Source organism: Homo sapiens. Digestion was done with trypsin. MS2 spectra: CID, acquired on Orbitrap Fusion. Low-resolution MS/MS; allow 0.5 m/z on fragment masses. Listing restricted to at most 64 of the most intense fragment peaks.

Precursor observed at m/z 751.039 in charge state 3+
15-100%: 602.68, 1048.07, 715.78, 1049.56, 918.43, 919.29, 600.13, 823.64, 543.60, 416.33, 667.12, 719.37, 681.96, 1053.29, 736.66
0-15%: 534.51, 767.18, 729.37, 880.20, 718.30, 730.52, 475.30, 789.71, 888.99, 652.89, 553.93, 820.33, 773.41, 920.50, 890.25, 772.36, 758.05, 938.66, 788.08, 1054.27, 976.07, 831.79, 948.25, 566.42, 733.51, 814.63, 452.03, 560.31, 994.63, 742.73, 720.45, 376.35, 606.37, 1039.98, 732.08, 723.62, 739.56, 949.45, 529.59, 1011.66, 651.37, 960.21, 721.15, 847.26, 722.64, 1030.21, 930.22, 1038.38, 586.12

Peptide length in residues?
Peptide length = 18 residues.

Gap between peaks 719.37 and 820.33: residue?
Peak-to-peak difference 100.96; matches threonine (T), residue mass 101.05.

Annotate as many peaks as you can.
y5 at 606.37; y6 at 719.37; y7 at 820.33; y15²⁺ at 890.25; y16²⁺ at 918.43; y17²⁺ at 976.07; b2 at 416.33; b4 at 560.31; b9²⁺ at 602.68; b12²⁺ at 767.18; b13²⁺ at 823.64; b14²⁺ at 880.20; a5 at 718.30; y6 13C at 720.45

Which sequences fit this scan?
[+229.1629]-ADGSWREGDEVTLIC[+57.0215]SAR [99%]

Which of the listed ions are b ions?
b2, b4, b9, b12, b13 and b14.